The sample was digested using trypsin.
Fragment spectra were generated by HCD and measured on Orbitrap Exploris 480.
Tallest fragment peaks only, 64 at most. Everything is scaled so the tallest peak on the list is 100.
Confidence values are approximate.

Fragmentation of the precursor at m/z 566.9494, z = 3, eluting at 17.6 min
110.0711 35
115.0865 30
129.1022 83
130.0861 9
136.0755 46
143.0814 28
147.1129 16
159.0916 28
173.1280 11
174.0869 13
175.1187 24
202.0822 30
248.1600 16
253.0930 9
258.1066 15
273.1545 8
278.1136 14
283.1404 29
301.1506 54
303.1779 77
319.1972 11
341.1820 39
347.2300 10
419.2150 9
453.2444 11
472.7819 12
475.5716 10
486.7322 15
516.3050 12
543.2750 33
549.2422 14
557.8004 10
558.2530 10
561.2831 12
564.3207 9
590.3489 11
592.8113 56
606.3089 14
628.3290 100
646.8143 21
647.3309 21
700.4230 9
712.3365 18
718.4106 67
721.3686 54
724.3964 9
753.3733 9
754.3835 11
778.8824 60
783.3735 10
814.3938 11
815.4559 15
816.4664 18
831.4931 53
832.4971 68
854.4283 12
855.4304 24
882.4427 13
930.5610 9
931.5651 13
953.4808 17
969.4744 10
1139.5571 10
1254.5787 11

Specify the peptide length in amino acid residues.
The peptide has 15 residues.

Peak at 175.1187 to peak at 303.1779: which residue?
Measured gap 128.0592 versus residue mass 128.0586: a match to glutamine (Q).

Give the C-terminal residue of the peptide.
R = arginine.

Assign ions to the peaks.
175.1187 (y1) | 303.1779 (y2) | 486.7322 (y8++) | 543.2750 (y9++) | 592.8113 (y10++) | 628.3290 (y11++) | 721.3686 (y12++) | 778.8824 (y13++) | 814.3938 (y14++) | 143.0814 (b2) | 258.1066 (b3) | 115.0865 (a2) | 110.0711 (Imm-H) | 159.0916 (Imm-W)

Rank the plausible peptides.
AADWAVLHSSRSDQR - 99%
Probably mixed in: NSVIGAGSVVTK, 2+, precursor 566.32. Ions: 147.1129 (y1) | 202.0822 (b2) | 248.1600 (y2) | 301.1506 (b3) | 347.2300 (y3) | 590.3489 (y6) | 718.4106 (y8) | 831.4931 (y9) | 930.5610 (y10)